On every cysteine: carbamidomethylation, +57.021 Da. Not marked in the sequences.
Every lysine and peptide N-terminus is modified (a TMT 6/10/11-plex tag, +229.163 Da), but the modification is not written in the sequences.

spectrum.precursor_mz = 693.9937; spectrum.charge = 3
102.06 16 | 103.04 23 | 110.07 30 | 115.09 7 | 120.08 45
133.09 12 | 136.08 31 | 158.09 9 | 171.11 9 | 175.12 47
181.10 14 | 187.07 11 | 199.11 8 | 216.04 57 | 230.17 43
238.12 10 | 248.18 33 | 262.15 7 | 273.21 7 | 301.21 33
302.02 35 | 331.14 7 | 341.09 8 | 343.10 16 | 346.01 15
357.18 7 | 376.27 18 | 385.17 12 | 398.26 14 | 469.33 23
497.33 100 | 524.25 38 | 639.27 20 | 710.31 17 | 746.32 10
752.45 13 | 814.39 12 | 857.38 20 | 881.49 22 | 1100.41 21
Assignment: APVPTGEVY[Phospho]FADSFDR
Assignment confidence: 99%
Mods: phosphorylation on Y9
Theoretical neutral mass: 2078.9553 Da
Precursor error: +1.9 ppm
Explained intensity: 73%
Backbone bonds with an ion: 11 of 15
Protein: Calnexin (Canx, P35564)
Residues: 63-78
Precursor neutral mass: 2078.959 Da
Order not fixed by the main ion series: P4-G6, S13-D15
Annotated peaks:
immonium E: 102.06
immonium F: 120.08
immonium Y: 136.08
y1-NH3: 158.09
int PT-CO: 171.11
y1: 175.12
int PT-H2O: 181.10
int GE: 187.07
int PT: 199.11
immonium Y(ph): 216.04
tag ion: 230.17
a1: 273.21
b1: 301.21
int VY[Phospho]: 343.10
int PTGE: 385.17
b2: 398.26
a3: 469.33
b3: 497.33
y4: 524.25
y5: 639.27
y6: 710.31
b6: 752.45
y7: 857.38
b7: 881.49
y8: 1100.41

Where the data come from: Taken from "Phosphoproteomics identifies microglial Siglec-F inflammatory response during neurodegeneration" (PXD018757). The sample material stems from Mus musculus. Sample conditions: method: TMT labelled, phosphopeptide enrichment, LC-MS/MS; extract: phosphotyrosine enrichment. Enzyme used for proteolysis: trypsin. Fragmentation type: HCD.